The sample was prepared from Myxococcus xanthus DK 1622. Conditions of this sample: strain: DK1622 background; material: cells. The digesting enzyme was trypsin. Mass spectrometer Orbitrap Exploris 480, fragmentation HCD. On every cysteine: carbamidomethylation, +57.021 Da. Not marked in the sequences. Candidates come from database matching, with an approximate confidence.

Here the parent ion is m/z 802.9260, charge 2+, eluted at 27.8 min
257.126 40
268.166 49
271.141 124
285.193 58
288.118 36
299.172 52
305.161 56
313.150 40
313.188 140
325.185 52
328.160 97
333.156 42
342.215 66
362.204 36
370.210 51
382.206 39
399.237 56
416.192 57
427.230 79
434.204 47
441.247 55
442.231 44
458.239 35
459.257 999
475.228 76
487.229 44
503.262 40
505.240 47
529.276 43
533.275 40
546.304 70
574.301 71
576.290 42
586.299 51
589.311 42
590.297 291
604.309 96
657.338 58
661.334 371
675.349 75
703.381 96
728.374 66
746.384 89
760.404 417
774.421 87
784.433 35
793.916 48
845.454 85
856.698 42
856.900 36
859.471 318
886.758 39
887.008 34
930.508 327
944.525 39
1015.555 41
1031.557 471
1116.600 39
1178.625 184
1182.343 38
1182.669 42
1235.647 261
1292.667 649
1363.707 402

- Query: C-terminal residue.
  Lysine (K)

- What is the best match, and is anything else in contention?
  - AAVAGGFTAVVAMPNTK | 0.99

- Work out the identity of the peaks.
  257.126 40 unknown
268.166 49 unknown
271.141 124 unknown
285.193 58 a4
288.118 36 unknown
299.172 52 internal AVAG
305.161 56 unknown
313.150 40 internal PNT
313.188 140 b4
325.185 52 unknown
328.160 97 unknown
333.156 42 internal AGGF
342.215 66 a5
362.204 36 y3
370.210 51 b5
382.206 39 unknown
399.237 56 a6
416.192 57 unknown
427.230 79 b6
434.204 47 unknown
441.247 55 y4-H2O
442.231 44 y4-NH3
458.239 35 unknown
459.257 999 y4
475.228 76 unknown
487.229 44 unknown
503.262 40 unknown
505.240 47 unknown
529.276 43 unknown
533.275 40 unknown
546.304 70 a7
574.301 71 b7
576.290 42 unknown
586.299 51 unknown
589.311 42 unknown
590.297 291 y5
604.309 96 unknown
657.338 58 b8-H2O
661.334 371 y6
675.349 75 b8
703.381 96 unknown
728.374 66 b9-H2O
746.384 89 b9
760.404 417 y7
774.421 87 unknown
784.433 35 unknown
793.916 48 precursor-H2O++
845.454 85 b10
856.698 42 unknown
856.900 36 unknown
859.471 318 y8
886.758 39 unknown
887.008 34 unknown
930.508 327 y9
944.525 39 b11
1015.555 41 b12
1031.557 471 y10
1116.600 39 unknown
1178.625 184 y11
1182.343 38 unknown
1182.669 42 unknown
1235.647 261 y12
1292.667 649 y13
1363.707 402 y14

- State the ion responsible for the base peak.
  The peak at m/z 459.257 is y4: the last 4 residues (PNTK), charge 1+.

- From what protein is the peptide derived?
  Dihydroorotase (pyrC, Q1D6L8), residues 84 to 100.

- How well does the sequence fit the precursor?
  The error is -1.1 ppm, given a calculated m/z of 802.9269.

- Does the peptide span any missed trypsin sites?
  No, none.